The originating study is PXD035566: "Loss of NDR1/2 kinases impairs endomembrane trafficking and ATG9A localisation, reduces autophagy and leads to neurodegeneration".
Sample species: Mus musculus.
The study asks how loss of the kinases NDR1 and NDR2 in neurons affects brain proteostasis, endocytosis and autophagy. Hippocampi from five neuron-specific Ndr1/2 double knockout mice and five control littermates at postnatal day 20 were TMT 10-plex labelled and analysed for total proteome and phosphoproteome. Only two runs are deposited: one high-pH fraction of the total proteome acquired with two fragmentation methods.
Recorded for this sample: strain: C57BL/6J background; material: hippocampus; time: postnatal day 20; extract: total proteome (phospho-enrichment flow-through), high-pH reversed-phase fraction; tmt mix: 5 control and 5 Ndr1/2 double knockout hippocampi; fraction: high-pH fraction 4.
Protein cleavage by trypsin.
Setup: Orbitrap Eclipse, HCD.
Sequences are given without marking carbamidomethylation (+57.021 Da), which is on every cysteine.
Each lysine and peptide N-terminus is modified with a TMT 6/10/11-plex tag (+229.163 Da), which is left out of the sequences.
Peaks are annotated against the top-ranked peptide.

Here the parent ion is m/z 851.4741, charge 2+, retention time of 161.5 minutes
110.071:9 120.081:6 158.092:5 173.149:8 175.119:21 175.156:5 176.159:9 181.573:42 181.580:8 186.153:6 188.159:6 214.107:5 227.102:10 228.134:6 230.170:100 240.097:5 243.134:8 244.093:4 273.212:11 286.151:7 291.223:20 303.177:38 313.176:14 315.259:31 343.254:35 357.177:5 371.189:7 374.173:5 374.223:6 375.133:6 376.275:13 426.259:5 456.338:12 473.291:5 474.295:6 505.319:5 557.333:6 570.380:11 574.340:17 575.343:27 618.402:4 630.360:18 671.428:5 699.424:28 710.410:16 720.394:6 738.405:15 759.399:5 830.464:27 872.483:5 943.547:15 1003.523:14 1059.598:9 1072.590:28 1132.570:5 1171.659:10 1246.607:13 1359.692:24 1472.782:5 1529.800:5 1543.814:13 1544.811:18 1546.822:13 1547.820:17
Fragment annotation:
- y1-17, 158.092
- y1, 175.119
- int. LN, 228.134
- cleaved tag, 230.170
- int. LE, 243.134
- int. NE, 244.093
- y2-17, 286.151
- y2, 303.177
- a1, 315.259
- b1, 343.254
- int. LNE, 357.177
- int. EML, 374.173
- int. NEM, 375.133
- b2, 456.338
- b3, 570.380
- y5, 630.360
- a4, 671.428
- b4, 699.424
- y6, 759.399
- b5, 830.464
- y7, 872.483
- b6, 943.547
- y8, 1003.523
- b7, 1072.590
- y9, 1132.570
- b8, 1171.659
- y10, 1246.607
- y11, 1359.692
What it could be:
#1 ILNEMLEVVEQR, 99%
Modifications: only the fixed ones | Explained intensity: 56% | Cleavages seen: 10 of 11 | Residues the ladder does not order: V9-E10